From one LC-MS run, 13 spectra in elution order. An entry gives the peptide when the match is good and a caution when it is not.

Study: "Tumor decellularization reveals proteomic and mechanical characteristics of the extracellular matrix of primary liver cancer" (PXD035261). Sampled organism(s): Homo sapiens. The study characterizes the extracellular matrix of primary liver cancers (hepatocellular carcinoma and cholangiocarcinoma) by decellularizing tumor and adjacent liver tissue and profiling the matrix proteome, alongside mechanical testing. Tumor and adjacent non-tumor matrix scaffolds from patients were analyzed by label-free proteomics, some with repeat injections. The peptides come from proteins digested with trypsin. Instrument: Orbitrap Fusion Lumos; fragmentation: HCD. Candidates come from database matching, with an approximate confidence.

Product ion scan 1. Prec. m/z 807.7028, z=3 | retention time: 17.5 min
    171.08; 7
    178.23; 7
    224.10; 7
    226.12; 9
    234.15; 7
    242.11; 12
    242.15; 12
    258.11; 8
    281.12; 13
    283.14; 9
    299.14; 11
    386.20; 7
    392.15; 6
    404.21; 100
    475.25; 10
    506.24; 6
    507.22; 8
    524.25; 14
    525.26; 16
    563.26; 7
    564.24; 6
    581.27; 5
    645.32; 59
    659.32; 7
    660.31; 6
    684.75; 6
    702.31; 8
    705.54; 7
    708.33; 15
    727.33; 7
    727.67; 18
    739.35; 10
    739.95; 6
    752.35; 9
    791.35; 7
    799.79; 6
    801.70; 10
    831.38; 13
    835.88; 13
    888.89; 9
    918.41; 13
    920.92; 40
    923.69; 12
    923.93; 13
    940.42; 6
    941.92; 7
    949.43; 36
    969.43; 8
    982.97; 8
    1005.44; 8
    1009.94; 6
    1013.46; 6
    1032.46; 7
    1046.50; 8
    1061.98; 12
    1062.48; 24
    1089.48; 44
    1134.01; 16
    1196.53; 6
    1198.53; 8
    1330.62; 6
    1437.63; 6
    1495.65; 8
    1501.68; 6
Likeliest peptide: GPSGPQGP(ox)GGP(ox)P(ox)GP(ox)KGNSGEP(ox)GAP(ox)GSK
Probability correct: 0.70
Not ruled out: nothing close
Fragment ions: 404.21 -> y4; 645.32 -> y7; 1089.48 -> y12; 920.92 -> y20++; 949.43 -> y21++; 1062.48 -> y23++ iso1; 1134.01 -> y25++; 525.26 -> int(P(ox)P(ox)GP(ox)K); 524.25 -> b6; 831.38 -> y9; 281.12 -> b4-H2O; 835.88 -> y18++; 918.41 -> y10; 242.15 -> int(P(ox)K); 1061.98 -> y23++; 242.11 -> b3; 299.14 -> b4; 801.70 -> precursor-H2O+++; 475.25 -> y5; 283.14 -> int(GPQ); 888.89 -> b20++; 226.12 -> int(PQ); 258.11 -> int(P(ox)GS); 507.22 -> b6-NH3; 171.08 -> int(GP(ox)); 234.15 -> y2; 386.20 -> y4-H2O; 224.10 -> b3-H2O; 727.33 -> y24+++; 1032.46 -> y11; 563.26 -> b7-H2O; 564.24 -> b7-NH3; 1013.46 -> y22++; 940.42 -> y21-H2O++; 506.24 -> b6-H2O; 1330.62 -> y14; 581.27 -> b7

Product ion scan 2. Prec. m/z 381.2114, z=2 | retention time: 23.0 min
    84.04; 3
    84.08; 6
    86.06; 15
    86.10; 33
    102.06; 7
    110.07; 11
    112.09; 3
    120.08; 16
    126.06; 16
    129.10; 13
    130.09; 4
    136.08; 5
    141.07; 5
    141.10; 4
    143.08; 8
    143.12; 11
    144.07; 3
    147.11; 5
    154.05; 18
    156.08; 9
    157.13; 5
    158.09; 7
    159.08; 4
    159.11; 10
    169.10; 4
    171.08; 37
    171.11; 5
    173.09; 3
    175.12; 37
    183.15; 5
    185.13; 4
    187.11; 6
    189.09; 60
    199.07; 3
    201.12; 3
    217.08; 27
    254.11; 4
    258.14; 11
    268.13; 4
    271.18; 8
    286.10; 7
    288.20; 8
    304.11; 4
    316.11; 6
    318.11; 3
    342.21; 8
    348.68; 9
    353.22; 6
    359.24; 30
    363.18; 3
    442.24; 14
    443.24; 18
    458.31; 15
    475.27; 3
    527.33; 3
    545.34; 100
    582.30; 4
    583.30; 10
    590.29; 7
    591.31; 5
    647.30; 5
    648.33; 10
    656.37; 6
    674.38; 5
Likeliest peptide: SESVALR
Probability correct: 0.99
Not ruled out: nothing close
Fragment ions: 545.34 -> y5; 189.09 -> a2; 175.12 -> y1; 86.10 -> L/I immonium; 359.24 -> y3; 217.08 -> b2; 458.31 -> y4; 258.14 -> int(SVA); 143.12 -> int(VA-CO); 159.11 -> int(SV-CO); 271.18 -> y2-NH3; 342.21 -> y3-NH3; 288.20 -> y2; 158.09 -> y1-NH3; 102.06 -> E immonium; 286.10 -> b3-H2O; 187.11 -> int(SV); 656.37 -> y6-H2O; 157.13 -> int(AL-CO); 171.11 -> int(VA); 674.38 -> y6; 185.13 -> int(AL); 304.11 -> b3; 169.10 -> int(SV-H2O); 112.09 -> R-NH3 immonium; 527.33 -> y5-H2O; 199.07 -> b2-H2O; 84.04 -> E-H2O immonium

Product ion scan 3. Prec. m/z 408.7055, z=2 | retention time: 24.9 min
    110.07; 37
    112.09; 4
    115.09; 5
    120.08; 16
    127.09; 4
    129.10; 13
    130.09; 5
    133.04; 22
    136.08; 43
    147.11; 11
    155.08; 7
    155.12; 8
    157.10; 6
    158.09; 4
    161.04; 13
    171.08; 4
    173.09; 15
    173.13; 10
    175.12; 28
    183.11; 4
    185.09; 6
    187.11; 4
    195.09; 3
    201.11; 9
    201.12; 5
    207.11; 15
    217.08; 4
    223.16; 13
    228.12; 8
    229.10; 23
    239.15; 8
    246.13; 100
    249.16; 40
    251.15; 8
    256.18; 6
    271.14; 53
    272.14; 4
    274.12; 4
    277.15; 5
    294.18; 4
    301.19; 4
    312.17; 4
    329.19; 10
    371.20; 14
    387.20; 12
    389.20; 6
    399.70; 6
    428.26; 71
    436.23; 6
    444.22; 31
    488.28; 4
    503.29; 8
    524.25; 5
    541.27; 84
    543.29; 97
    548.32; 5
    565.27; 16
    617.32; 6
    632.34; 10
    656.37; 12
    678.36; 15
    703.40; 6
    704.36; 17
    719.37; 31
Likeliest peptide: C(cam)IDVRPG
Probability correct: 0.99
Not ruled out: nothing close
Fragment ions: 246.13 -> a2; 543.29 -> y5; 428.26 -> y4; 133.04 -> a1; 173.09 -> y2; 371.20 -> int(DVR); 656.37 -> y6; 329.19 -> y3; 155.08 -> y2-H2O; 399.70 -> precursor-H2O++; 312.17 -> y3-NH3; 112.09 -> R-NH3 immonium; 274.12 -> b2

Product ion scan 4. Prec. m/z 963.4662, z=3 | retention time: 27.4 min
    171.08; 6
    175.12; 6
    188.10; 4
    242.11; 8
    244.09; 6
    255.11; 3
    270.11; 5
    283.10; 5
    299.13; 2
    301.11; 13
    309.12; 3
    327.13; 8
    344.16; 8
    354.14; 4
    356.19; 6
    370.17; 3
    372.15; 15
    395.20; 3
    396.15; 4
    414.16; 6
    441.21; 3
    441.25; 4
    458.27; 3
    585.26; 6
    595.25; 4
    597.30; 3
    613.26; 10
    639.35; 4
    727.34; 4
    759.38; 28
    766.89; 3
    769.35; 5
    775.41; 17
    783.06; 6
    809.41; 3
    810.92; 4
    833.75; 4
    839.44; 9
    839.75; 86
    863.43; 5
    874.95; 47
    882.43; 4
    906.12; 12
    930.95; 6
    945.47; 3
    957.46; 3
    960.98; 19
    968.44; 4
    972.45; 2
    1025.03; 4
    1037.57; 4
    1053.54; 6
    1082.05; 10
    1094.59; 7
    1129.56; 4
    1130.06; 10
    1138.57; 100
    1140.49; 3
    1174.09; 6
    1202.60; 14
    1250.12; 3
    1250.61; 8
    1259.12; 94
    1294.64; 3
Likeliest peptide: GDAGAP(ox)GAP(ox)GGKGDAGAP(ox)GERGPP(ox)GLAGAP(ox)GLR
Probability correct: 0.70
Not ruled out: nothing close
Fragment ions: 1138.57 -> y25++; 1259.12 -> y28++; 874.95 -> y19++; 960.98 -> y21++; 775.41 -> y16++; 372.15 -> b5; 1202.60 -> y27++; 301.11 -> b4; 906.12 -> y31+++; 613.26 -> b8; 1130.06 -> y25-NH3++; 1082.05 -> y24++; 839.44 -> y18++; 344.16 -> a5; 242.11 -> int(GAP(ox)); 1250.61 -> y28-NH3++; 1094.59 -> y12; 1174.09 -> y26++; 171.08 -> int(P(ox)G); 175.12 -> y1; 356.19 -> int(P(ox)GGK); 1053.54 -> y23++; 244.09 -> b3; 585.26 -> a8; 283.10 -> b4-H2O; 1025.03 -> y22++; 595.25 -> b8-H2O; 1037.57 -> y11; 968.44 -> b12; 441.25 -> y4-NH3; 810.92 -> y17++; 882.43 -> y30+++; 1129.56 -> y25-H2O++; 354.14 -> b5-H2O; 1140.49 -> b14; 957.46 -> precursor-H2O+++; 1250.12 -> y28-H2O++; 766.89 -> y16-NH3++; 458.27 -> y4; 1294.64 -> y29++; 299.13 -> int(GAP(ox)G)

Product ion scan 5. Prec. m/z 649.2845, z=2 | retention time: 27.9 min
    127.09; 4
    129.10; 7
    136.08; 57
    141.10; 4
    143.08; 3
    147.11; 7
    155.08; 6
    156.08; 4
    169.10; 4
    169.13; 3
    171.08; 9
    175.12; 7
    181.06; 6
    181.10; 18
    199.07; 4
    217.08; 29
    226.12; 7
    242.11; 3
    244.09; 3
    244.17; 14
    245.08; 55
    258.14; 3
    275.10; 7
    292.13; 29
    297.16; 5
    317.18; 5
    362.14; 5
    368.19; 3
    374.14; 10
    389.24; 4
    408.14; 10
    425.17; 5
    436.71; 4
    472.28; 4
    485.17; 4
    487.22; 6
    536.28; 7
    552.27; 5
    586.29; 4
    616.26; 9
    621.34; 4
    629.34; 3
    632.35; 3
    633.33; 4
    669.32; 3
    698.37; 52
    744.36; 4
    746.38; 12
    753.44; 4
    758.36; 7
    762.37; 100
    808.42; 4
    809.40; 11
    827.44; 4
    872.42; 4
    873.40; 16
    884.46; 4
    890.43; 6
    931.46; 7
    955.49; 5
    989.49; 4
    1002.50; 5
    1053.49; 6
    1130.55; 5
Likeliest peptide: DEYQPEM(ox)LEK
Probability correct: 0.98
Not ruled out: nothing close
Fragment ions: 762.37 -> y6; 136.08 -> Y immonium; 245.08 -> b2; 698.37 -> y6-CH4SO; 292.13 -> int(YQ); 217.08 -> a2; 873.40 -> y7-NH3; 374.14 -> int(PEM(ox)); 408.14 -> b3; 616.26 -> int(PEM(ox)LE); 226.12 -> int(QP); 129.10 -> y1-H2O; 147.11 -> y1; 536.28 -> y4; 890.43 -> y7; 487.22 -> int(PEM(ox)L); 1053.49 -> y8; 744.36 -> y6-H2O; 872.42 -> y7-H2O; 989.49 -> y8-CH4SO; 472.28 -> y4-CH4SO; 389.24 -> y3; 436.71 -> y7-H2O++; 258.14 -> y2-H2O

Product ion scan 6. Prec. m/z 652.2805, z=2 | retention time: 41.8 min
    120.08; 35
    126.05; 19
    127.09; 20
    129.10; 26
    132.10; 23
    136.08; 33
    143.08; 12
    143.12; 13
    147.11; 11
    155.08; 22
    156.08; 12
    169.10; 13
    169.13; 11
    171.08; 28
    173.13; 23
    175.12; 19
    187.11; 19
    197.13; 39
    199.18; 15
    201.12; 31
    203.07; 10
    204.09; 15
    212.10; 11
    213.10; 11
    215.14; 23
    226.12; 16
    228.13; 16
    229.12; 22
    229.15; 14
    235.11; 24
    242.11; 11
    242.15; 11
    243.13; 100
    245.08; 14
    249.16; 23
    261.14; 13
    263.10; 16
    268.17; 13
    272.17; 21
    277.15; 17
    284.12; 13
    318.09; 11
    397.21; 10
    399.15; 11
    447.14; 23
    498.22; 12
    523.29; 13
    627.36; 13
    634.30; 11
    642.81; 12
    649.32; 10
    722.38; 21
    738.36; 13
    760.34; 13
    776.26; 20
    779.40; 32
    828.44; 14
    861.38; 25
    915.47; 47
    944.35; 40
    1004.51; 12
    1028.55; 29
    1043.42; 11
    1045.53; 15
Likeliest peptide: SDDEVDDPAVEL
Probability correct: 0.99
Not ruled out: nothing close
Fragment ions: 243.13 -> y2-H2O; 944.35 -> b9; 447.14 -> b4; 132.10 -> y1; 776.26 -> b7; 261.14 -> y2; 318.09 -> b3; 1043.42 -> b10; 203.07 -> b2

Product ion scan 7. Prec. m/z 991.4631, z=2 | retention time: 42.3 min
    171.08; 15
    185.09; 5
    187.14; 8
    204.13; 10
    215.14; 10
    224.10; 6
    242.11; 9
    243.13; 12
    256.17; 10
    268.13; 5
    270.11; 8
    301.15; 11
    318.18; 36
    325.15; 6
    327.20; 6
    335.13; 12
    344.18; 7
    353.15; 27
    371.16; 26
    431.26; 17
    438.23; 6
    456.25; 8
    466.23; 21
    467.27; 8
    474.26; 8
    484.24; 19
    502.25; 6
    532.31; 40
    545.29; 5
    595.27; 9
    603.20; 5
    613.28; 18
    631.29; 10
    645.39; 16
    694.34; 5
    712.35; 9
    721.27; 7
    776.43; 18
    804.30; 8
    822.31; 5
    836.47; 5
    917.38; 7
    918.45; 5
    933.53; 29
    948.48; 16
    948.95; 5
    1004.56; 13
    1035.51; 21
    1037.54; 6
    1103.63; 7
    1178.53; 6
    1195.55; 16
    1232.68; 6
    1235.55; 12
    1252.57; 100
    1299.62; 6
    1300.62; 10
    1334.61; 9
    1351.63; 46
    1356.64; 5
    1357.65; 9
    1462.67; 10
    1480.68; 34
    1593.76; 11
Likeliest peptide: EGTTLEVGC(cam)SGDMLTINGK
Probability correct: 0.99
Not ruled out: nothing close
Fragment ions: 1252.57 -> y12; 1351.63 -> y13; 532.31 -> y5; 318.18 -> y3; 1480.68 -> y14; 371.16 -> b4-H2O; 1035.51 -> y10; 466.23 -> y9-NH3++; 484.24 -> b5-H2O; 613.28 -> b6-H2O; 776.43 -> y7; 431.26 -> y4; 645.39 -> y6; 1195.55 -> y11; 948.48 -> y9; 243.13 -> int(LE); 1235.55 -> y12-NH3; 1593.76 -> y15; 301.15 -> y3-NH3; 215.14 -> int(TL); 204.13 -> y2; 1462.67 -> y14-H2O; 631.29 -> b6; 1334.61 -> y13-NH3; 712.35 -> b7-H2O; 270.11 -> b3-H2O; 474.26 -> a5; 187.14 -> int(TL-CO); 344.18 -> int(TLE); 502.25 -> b5; 1178.53 -> y11-NH3

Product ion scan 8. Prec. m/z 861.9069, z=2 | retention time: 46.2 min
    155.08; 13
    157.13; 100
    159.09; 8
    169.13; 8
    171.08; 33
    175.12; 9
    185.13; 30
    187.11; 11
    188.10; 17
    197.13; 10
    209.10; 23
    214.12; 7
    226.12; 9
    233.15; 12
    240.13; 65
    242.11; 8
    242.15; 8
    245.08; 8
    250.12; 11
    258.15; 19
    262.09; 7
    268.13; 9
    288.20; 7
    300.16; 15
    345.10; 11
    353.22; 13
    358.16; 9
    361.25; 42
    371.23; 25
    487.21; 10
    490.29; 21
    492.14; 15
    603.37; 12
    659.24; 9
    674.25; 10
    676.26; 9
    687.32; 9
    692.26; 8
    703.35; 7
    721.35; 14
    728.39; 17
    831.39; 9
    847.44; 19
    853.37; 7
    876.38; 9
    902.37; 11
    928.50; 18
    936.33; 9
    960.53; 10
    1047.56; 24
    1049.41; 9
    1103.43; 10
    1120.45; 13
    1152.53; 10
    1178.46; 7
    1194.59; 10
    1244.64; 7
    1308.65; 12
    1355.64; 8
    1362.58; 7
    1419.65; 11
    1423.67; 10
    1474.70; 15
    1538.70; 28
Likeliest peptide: AIDDNM(ox)SLDEIEKLT
Probability correct: 0.99
Not ruled out: nothing close
Fragment ions: 157.13 -> a2; 240.13 -> int(EK-H2O); 361.25 -> y3; 185.13 -> b2; 1538.70 -> y13; 371.23 -> int(IEK); 1047.56 -> y9; 490.29 -> y4; 847.44 -> y7; 258.15 -> int(EK); 1474.70 -> y13-CH4SO; 492.14 -> int(DDNM(ox)); 300.16 -> b3; 353.22 -> int(IEK-H2O); 1120.45 -> b10; 1308.65 -> y11; 603.37 -> y5; 233.15 -> y2; 345.10 -> int(DDN); 960.53 -> y8; 1194.59 -> y10; 1103.43 -> b10-NH3; 487.21 -> int(DEIE); 1423.67 -> y12; 676.26 -> b6; 659.24 -> b6-NH3; 876.38 -> b8; 358.16 -> int(LDE); 245.08 -> int(DE); 262.09 -> int(NM(ox)); 1362.58 -> b12; 1244.64 -> y11-CH4SO

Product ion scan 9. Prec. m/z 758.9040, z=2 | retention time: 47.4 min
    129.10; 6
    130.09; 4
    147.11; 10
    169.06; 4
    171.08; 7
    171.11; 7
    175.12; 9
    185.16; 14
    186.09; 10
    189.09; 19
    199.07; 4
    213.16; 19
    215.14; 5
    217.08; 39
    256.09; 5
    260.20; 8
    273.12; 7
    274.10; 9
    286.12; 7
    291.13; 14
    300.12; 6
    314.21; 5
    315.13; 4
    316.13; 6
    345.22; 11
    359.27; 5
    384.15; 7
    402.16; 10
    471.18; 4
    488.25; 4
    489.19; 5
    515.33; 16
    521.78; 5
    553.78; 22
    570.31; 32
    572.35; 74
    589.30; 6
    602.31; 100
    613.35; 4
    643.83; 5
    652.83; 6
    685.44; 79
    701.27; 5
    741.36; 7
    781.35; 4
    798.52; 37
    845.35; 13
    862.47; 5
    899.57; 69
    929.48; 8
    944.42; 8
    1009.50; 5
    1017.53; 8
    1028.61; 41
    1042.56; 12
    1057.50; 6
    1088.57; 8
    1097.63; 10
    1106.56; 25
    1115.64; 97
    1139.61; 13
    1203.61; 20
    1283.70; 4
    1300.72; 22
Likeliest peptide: SEGQSETILGGLGLR
Probability correct: 0.99
Not ruled out: nothing close
Fragment ions: 1115.64 -> y11; 685.44 -> y7; 572.35 -> y6; 899.57 -> y9; 1028.61 -> y10; 217.08 -> b2; 798.52 -> y8; 1300.72 -> y13; 189.09 -> a2; 515.33 -> y5; 345.22 -> y3; 402.16 -> b4; 186.09 -> int(GQ); 1097.63 -> y11-H2O; 274.10 -> b3; 175.12 -> y1; 384.15 -> b4-H2O; 273.12 -> int(GQS); 171.11 -> int(LG); 256.09 -> b3-H2O; 489.19 -> b5; 701.27 -> b7-H2O; 215.14 -> int(TI); 613.35 -> y12-H2O++; 471.18 -> b5-H2O; 1283.70 -> y13-NH3; 315.13 -> int(EGQ); 199.07 -> b2-H2O

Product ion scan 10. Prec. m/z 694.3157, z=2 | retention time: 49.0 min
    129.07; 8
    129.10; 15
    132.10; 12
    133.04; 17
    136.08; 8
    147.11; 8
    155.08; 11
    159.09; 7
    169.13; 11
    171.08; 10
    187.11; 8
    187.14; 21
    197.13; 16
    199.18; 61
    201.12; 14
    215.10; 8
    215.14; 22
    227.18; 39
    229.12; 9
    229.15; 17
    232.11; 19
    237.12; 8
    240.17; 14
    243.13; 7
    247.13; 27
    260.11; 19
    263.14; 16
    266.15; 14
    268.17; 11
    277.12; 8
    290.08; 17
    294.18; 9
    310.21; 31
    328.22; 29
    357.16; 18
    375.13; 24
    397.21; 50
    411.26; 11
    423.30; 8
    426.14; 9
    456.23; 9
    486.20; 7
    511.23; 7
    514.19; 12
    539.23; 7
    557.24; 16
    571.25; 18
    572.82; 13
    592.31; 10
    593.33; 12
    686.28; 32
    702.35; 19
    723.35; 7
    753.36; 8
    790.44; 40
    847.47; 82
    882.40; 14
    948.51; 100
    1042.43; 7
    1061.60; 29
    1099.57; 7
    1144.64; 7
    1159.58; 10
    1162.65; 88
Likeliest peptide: EC(cam)PGIEPVC(cam)VDL
Probability correct: 0.90
Not ruled out: nothing close
Fragment ions: 686.28 -> b6; 247.13 -> y2; 702.35 -> y6; 133.04 -> C(cam) immonium; 290.08 -> b2; 557.24 -> b5; 882.40 -> b8; 132.10 -> y1; 426.14 -> b4-H2O; 229.12 -> y2-H2O; 1042.43 -> b9; 539.23 -> b5-H2O

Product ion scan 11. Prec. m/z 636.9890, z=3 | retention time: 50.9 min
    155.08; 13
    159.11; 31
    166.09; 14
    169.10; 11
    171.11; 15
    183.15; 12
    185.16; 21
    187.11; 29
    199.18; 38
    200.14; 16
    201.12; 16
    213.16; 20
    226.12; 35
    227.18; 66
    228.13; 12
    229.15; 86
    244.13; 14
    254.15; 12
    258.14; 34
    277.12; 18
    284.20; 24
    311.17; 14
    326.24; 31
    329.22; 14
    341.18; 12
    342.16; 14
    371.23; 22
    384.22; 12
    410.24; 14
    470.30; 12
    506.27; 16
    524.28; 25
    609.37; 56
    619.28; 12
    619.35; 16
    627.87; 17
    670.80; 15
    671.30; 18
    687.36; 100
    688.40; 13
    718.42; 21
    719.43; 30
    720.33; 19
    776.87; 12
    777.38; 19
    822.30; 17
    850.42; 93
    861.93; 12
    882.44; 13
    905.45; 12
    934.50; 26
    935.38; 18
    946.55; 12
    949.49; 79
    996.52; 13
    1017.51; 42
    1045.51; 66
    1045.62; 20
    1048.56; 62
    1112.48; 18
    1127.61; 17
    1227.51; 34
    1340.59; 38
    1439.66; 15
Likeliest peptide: VSGLLVLDYSKDYNHW
Probability correct: 0.99
Not ruled out: nothing close
Fragment ions: 1340.59 -> y10; 226.12 -> b3-H2O; 1227.51 -> y9; 159.11 -> a2; 187.11 -> b2; 720.33 -> y11++; 777.38 -> y12++ iso1; 1112.48 -> y8; 671.30 -> y10++ iso1; 670.80 -> y10++; 1439.66 -> y11; 342.16 -> y2; 244.13 -> b3; 905.45 -> y15++; 470.30 -> b5; 776.87 -> y12++; 861.93 -> y14++; 169.10 -> b2-H2O

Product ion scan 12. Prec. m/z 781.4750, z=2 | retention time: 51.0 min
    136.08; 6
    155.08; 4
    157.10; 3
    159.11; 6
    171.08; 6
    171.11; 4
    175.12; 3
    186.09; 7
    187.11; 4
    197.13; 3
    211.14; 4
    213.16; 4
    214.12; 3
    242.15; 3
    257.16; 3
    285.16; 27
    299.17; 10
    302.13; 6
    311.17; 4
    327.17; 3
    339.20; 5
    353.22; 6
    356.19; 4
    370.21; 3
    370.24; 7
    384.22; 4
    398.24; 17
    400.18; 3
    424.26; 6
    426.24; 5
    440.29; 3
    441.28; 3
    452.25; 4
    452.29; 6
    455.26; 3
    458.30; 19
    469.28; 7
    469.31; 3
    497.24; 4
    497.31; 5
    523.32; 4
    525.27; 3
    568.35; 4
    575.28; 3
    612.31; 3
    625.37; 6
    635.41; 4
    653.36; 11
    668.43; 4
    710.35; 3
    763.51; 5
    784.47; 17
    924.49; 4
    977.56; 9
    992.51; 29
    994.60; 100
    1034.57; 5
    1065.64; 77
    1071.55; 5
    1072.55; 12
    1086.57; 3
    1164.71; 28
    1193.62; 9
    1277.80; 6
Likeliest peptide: VGQLVAPLPLGTGALR
Probability correct: 0.90
Not ruled out: nothing close
Fragment ions: 994.60 -> y10; 1065.64 -> y11; 1164.71 -> y12; 285.16 -> b3; 784.47 -> y8; 398.24 -> b4; 299.17 -> int(GQL); 186.09 -> int(GQ); 370.24 -> a4; 1277.80 -> y13; 426.24 -> int(PLGTG); 497.31 -> b5; 213.16 -> int(LV); 568.35 -> b6; 384.22 -> y8-NH3++; 211.14 -> int(PL); 171.11 -> int(VA); 469.31 -> a5; 157.10 -> b2; 175.12 -> y1; 257.16 -> a3; 242.15 -> int(QL)

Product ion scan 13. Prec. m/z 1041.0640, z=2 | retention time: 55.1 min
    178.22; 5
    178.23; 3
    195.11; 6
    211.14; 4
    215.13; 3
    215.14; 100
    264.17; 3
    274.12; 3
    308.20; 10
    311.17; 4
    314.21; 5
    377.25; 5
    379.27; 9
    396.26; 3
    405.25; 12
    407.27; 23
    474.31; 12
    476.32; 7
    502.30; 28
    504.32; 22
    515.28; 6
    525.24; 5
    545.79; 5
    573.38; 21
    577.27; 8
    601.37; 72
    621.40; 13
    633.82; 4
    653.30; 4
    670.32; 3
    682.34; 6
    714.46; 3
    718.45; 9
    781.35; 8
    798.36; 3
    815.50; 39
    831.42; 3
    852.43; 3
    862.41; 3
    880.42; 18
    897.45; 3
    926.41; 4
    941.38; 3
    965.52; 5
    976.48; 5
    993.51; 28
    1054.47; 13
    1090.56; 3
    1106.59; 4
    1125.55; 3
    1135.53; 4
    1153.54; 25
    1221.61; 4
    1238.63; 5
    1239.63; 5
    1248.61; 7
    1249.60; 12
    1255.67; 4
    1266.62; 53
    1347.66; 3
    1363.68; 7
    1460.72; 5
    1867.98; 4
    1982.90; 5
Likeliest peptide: LC(cam)PGGAGGQQQVLPPPPLVPV
Probability correct: 0.99
Not ruled out: nothing close
Fragment ions: 215.14 -> y2; 601.37 -> int(PPPPLV); 1266.62 -> b13; 815.50 -> y8; 502.30 -> int(PPPPL); 1153.54 -> b12; 407.27 -> int(VLPP); 504.32 -> int(PPPLV); 621.40 -> y6; 1054.47 -> b11; 405.25 -> int(LPPP); 1249.60 -> b13-NH3; 308.20 -> int(LPP); 718.45 -> y7; 1363.68 -> b14; 1248.61 -> b13-H2O; 195.11 -> int(PP); 1239.63 -> a13 iso1; 1238.63 -> a13; 1460.72 -> b15; 314.21 -> y3; 1135.53 -> b12-H2O; 926.41 -> b10; 211.14 -> int(LP); 798.36 -> b9; 274.12 -> b2; 1125.55 -> a12